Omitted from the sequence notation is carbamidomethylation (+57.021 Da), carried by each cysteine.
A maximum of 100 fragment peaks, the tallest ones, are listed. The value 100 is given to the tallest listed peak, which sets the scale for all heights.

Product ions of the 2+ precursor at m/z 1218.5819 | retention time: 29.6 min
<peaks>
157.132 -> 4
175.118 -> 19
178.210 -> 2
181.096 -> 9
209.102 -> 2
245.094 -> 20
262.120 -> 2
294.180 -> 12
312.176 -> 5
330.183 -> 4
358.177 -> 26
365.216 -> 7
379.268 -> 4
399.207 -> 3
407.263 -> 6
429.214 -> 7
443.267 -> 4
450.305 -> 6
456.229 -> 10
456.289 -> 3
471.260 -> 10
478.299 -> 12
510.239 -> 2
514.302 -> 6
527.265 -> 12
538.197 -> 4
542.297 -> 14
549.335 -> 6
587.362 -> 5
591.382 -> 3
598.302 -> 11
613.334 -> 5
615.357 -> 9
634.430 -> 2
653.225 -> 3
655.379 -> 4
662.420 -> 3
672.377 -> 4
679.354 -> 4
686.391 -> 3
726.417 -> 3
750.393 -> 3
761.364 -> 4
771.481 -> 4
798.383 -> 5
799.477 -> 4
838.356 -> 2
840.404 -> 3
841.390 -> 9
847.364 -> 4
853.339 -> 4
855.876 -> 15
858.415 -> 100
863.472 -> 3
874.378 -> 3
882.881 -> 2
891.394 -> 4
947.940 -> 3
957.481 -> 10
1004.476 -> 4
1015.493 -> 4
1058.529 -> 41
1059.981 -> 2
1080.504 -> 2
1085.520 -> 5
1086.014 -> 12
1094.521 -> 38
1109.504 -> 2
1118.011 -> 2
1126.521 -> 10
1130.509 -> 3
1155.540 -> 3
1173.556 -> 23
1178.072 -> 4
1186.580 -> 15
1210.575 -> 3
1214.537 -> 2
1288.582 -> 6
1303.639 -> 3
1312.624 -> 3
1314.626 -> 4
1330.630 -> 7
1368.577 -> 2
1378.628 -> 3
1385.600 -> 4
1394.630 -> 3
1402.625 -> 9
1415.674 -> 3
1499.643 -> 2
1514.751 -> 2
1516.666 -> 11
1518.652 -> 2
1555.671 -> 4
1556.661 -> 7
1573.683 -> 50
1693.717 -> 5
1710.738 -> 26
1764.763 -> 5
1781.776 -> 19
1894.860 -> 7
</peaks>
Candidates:
  AIPM[Oxidation]LLAHGNNDDTVPYAAGSHR - 99%
Modifications: oxidation on M4
Theoretical neutral mass: 2435.1652 Da
Matched intensity: 79%
Organism: Flavobacterium johnsoniae
Neutral mass: 2435.149 Da
Order taken from the database: A1-I2, P3-M4
Peak labels: 175.118 y_1; 312.176 y_2; 399.207 y_3; 456.229 y_4; 527.265 y_5; 598.302 y_6; 761.364 y_7; 858.415 y_8; 957.481 y_9; 1058.529 y_10; 1173.556 y_11; 1288.582 y_12; 1402.625 y_13; 1516.666 y_14; 1573.683 y_15; 1710.738 y_16; 855.876 y_16^2+; 1781.776 y_17; 891.394 y_17^2+; 1894.860 y_18; 947.940 y_18^2+; 1004.476 y_19^2+; 1126.521 y_21^2+; 429.214 b_4; 542.297 b_5; 655.379 b_6; 726.417 b_7; 863.472 b_8; 1378.628 b_13; 510.239 y_5-NH3; 840.404 y_8-H2O; 841.390 y_8-NH3; 1155.540 y_11-H2O; 1385.600 y_13-NH3; 1499.643 y_14-NH3; 1555.671 y_15-H2O; 1556.661 y_15-NH3; 1693.717 y_16-NH3; 847.364 y_16-NH3^2+; 1764.763 y_17-NH3; 882.881 y_17-NH3^2+; 1094.521 y_21-CH4SO^2+; 1118.011 y_21-NH3^2+; 365.216 b_4-CH4SO; 478.299 b_5-CH4SO; 591.382 b_6-CH4SO; 662.420 b_7-CH4SO; 799.477 b_8-CH4SO; 1314.626 b_13-CH4SO; 1415.674 b_14-CH4SO; 1514.751 b_15-CH4SO; 157.132 a_2; 514.302 a_5; 1186.580 parent-CH4SO^2+; 209.102 internal-AH; 245.094 internal-PM[Oxidation]; 358.177 internal-IPM[Oxidation]; 471.260 internal-IPM[Oxidation]L; 679.354 internal-PM[Oxidation]LLAH

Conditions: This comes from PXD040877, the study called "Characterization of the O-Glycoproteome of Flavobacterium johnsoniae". Organism of origin: Flavobacterium johnsoniae UW101. Conditions of this sample: strain: UW101; material: soluble fraction; extract: SDS-PAGE gel bands, trypsin digest. Peptides were produced with trypsin as the protease. Acquisition instrument: Orbitrap Fusion Lumos.